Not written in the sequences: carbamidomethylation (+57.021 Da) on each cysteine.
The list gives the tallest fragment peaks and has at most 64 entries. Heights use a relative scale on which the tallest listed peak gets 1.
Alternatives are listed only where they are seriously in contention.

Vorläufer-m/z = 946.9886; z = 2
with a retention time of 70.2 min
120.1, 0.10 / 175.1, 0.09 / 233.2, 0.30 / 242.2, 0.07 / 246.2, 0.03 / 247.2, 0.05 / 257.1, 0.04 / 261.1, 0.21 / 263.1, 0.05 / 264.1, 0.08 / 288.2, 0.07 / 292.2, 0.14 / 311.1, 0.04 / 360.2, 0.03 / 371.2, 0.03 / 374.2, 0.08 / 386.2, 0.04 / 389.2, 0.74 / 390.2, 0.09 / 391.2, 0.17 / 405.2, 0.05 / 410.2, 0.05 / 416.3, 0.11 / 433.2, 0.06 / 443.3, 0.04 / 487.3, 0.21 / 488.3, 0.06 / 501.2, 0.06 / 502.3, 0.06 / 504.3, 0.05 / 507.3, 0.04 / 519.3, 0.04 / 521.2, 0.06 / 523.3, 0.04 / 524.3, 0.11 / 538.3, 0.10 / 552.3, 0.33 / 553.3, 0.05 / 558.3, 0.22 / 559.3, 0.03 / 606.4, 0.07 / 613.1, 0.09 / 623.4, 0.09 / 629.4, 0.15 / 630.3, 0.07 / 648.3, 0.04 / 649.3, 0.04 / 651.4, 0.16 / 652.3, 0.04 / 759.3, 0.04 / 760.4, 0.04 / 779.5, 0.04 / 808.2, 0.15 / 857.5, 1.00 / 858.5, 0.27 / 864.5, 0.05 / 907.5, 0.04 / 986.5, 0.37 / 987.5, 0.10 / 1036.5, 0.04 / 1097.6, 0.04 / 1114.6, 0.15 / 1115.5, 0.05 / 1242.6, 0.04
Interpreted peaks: 175.1 y_1; 288.2 y_2; 416.3 y_3; 487.3 y_4; 558.3 y_5; 629.4 y_6; 857.5 y_8; 986.5 y_9; 1114.6 y_10; 1242.6 y_11; 261.1 b_2; 389.2 b_3; 552.3 b_4; 651.4 b_5; 779.5 b_6; 907.5 b_7; 1036.5 b_8; 1097.6 y_10-NH3; 371.2 b_3-H2O; 233.2 a_2; 524.3 a_4; 623.4 a_5; 390.2 b_3 13C; 488.3 y_4 13C; 553.3 b_4 13C; 559.3 y_5 13C; 630.3 y_6 13C; 652.3 b_5 13C; 858.5 y_8 13C; 987.5 y_9 13C
Likeliest peptide: FIQYVQQEPMAAAQLR
Probability: 99%
Modifications: none; Formula: C85H133N23O24S; Theoretical neutral mass: 1891.9615 Da; Share of listed intensity explained: 71%; Cleavages seen: 13 of 15; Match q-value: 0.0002; Measured neutral mass: 1891.963 Da; Residues the ladder does not order: F1-I2, P9-M10

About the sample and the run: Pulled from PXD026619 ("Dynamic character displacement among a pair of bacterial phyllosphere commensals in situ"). Organisms in this study: Rhizobium sp. Leaf68 and Sphingomonas sp. Leaf257. Digested with trypsin. Run on Orbitrap Fusion, fragmented with HCD. Fragments were measured at unit resolution, so match them within 0.5 m/z.